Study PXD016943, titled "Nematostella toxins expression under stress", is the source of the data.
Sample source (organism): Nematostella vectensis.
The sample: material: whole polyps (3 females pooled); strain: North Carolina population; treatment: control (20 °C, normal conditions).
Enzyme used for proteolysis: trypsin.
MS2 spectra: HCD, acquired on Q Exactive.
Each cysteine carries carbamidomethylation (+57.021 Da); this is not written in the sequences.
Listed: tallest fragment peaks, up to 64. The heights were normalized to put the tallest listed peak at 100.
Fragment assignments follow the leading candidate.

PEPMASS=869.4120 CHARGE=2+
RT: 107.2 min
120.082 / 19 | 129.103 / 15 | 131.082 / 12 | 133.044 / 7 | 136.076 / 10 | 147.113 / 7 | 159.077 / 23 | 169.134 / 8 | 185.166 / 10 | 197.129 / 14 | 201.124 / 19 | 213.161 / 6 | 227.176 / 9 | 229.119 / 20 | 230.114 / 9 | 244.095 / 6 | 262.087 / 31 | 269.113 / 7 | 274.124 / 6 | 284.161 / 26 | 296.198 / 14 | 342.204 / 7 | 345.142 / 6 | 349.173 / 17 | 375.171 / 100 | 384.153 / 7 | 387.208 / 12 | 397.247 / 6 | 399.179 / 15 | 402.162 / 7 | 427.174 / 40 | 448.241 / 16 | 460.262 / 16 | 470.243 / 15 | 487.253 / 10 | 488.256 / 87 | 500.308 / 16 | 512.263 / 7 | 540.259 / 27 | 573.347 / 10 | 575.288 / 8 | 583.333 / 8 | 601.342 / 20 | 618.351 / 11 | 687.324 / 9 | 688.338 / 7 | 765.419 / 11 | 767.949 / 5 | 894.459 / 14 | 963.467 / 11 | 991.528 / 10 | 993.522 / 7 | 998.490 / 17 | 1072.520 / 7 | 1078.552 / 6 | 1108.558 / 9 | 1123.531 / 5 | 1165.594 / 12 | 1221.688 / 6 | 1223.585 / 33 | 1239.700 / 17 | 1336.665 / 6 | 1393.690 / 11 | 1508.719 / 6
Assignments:
ion	m/z
y1	147.11
y3	349.17
y4	448.24
y6	618.35
y7	765.42
y8	894.46
y9	993.52
y10	1108.56
y11	1223.59
y12	1336.67
y13	1393.69
y14	1508.72
b2	159.08
b3	230.11
b4	345.14
b5	402.16
y1-H2O	129.10
y13-H2O^2+	688.34
b5-H2O	384.15
a2	131.08
int. ADG	244.10
Imm-F	120.08
Putative peptide: SAADGIDDVEFGIVSDK
How sure: 90%
Precursor error: -0.6 ppm | Matched intensity: 27% | Bonds covered: 13 of 16 | From protein: Protein disulfide-isomerase (NEMVEDRAFT_v1g118540, A7SHH5) | Position in protein: 170-186 | Organism: Nematostella vectensis | Observed mass: 1736.809 Da | Peptide ends: one end was not made by the enzyme